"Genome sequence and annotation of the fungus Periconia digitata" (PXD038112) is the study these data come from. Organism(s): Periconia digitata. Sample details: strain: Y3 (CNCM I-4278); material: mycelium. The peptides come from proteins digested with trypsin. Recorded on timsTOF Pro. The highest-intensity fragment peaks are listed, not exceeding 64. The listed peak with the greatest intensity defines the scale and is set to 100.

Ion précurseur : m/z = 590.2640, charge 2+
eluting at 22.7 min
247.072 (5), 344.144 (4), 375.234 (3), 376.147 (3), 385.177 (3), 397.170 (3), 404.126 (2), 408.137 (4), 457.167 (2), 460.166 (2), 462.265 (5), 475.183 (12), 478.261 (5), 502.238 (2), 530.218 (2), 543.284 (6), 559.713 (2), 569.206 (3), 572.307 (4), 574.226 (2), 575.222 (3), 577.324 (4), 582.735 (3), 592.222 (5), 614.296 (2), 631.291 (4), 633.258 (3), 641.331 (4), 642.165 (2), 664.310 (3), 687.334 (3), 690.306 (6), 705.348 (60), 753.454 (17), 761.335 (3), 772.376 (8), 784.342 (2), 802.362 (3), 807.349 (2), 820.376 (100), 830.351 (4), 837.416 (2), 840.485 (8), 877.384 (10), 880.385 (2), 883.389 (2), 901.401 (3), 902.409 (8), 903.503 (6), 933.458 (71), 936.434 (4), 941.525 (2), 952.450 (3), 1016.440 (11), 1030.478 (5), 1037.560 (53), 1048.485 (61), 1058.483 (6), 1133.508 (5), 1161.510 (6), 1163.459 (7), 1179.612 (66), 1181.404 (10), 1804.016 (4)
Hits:
- MDLDDAGSLSR (99%)
Modifications: none | Formula: C46H78N14O20S | Matched intensity: 50% | Cleavages seen: 6 of 10 | Protein: Uncharacterized protein (PDIGIT_LOCUS3391, A0A9W4XRR0) | Organism: Periconia digitata | Residues whose order the peaks leave open: D5-G7, L9-R11
Assigned peaks: {"b(2)": 247.072, "internal DLD": 344.144, "y(3)": 375.234, "y(4)": 462.265, "b(4)": 475.183, "y(6)-18": 572.307, "y(7)-18": 687.334, "y(7)": 705.348, "y(8)-18": 802.362, "y(8)": 820.376, "y(9)": 933.458, "y(10)-18": 1030.478, "y(10)": 1048.485}